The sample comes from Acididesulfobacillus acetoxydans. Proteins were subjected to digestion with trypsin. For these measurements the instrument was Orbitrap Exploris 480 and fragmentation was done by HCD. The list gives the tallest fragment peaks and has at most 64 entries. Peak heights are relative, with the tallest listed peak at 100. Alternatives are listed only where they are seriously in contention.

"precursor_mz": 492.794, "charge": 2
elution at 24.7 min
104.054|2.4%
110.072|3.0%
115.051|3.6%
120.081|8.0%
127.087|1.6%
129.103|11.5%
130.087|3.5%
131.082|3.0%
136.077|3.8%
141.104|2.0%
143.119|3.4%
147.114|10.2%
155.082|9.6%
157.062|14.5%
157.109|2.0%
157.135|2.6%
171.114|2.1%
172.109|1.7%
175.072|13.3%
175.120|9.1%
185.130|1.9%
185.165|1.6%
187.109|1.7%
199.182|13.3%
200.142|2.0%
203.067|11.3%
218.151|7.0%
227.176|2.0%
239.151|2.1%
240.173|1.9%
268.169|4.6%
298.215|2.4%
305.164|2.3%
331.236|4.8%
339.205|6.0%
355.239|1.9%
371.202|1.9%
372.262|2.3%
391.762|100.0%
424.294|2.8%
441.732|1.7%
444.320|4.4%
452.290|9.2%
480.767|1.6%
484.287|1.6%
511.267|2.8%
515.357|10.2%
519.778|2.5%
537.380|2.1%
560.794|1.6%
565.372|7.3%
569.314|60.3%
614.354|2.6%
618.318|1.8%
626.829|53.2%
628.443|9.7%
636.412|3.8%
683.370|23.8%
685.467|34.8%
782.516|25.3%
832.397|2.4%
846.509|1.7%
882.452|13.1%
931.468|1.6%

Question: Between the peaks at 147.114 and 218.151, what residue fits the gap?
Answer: gap=71.037; residue=alanine (A); residue mass=71.037

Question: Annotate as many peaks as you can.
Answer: [(147.114, "y1"), (218.151, "y2"), (331.236, "y3"), (444.320, "y4"), (515.357, "y5"), (628.443, "y6"), (685.467, "y7"), (782.516, "y8"), (391.762, "y8²⁺"), (203.067, "b2"), (129.103, "y1-H2O"), (130.087, "y1-NH3"), (200.142, "y2-H2O"), (175.072, "a2"), (127.087, "internal PG-CO"), (143.119, "internal GL-CO"), (155.082, "internal PG"), (157.135, "internal LA-CO"), (171.114, "internal GL"), (185.130, "internal LA"), (199.182, "internal LL-CO"), (227.176, "internal LL"), (268.169, "internal PGL"), (298.215, "internal LAL"), (339.205, "internal PGLA"), (355.239, "internal GLAL"), (452.290, "internal PGLAL"), (565.372, "internal PGLALL")]

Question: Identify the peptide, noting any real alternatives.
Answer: SDPGLALLAK 99%

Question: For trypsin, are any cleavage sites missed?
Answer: Count: 0.

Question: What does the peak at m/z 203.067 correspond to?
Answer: You are looking at b2 at m/z 203.067, which corresponds to the first 2 residues (SD), charge 1+.

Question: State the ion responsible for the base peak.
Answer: The peak at m/z 391.762 belongs to y8²⁺, i.e. the last 8 residues (PGLALLAK), charge 2+.

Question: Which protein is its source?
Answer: Putative competence-damage inducible protein (cinA, A0A8S0XCI5), residues 205 to 214.